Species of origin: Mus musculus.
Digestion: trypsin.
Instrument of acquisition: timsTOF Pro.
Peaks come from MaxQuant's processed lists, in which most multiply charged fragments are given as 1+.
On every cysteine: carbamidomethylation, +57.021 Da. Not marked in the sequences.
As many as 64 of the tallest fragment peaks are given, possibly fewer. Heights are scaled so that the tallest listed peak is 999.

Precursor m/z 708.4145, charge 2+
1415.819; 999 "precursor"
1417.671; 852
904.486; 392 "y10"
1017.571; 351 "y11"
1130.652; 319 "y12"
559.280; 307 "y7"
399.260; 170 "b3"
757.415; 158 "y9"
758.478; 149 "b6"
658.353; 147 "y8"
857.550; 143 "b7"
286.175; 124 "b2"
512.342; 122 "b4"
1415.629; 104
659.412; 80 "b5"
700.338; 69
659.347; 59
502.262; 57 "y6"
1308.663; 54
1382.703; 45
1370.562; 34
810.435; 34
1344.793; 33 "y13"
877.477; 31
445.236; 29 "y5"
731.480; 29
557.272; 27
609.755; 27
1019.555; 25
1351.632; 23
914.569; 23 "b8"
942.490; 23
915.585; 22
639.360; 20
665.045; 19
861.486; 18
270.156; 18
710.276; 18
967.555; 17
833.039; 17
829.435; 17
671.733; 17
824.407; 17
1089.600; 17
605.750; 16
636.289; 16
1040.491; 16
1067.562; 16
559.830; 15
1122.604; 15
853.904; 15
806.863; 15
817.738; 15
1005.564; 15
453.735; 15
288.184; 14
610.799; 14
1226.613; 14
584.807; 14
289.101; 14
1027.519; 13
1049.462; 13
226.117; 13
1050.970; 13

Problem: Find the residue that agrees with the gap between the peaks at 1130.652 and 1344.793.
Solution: Here the gap is 214.141, a match for lysine (K) with hydroxyisobutyrylation with its residue mass of 214.132.

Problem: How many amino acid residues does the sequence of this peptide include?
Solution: Residues: 14.

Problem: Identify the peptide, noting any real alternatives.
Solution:
#1 AK(hib)IIFVVGGPGSGK (0.90)

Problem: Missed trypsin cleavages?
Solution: Zero.

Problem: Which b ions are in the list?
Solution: b2, b3, b4, b5, b6, b7 and b8.